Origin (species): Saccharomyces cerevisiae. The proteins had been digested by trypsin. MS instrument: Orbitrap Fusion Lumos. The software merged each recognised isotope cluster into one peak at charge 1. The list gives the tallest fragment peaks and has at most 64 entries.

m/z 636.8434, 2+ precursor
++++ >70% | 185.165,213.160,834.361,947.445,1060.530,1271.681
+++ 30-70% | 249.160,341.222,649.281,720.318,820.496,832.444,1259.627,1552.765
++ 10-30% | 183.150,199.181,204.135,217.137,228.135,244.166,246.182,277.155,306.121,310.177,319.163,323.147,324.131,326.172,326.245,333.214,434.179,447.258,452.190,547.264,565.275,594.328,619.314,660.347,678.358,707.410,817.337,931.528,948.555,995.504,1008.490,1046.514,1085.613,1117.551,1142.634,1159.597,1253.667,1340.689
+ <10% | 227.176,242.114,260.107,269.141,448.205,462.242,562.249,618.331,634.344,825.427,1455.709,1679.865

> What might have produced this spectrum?
1. IVLLNASNEGDK | 0.99

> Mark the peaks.
185.17 is a2, 213.16 is b2, 319.16 is y3, 326.25 is b3, 341.22 is internal-LLN, 448.21 is y4, 562.25 is y5, 649.28 is y6, 720.32 is y7, 817.34 is y8-NH3, 834.36 is y8, 947.45 is y9, 1060.53 is y10, 1159.60 is y11

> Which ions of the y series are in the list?
y3, y4, y5, y6, y7, y8, y9, y10 and y11.

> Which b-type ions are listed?
b2 and b3.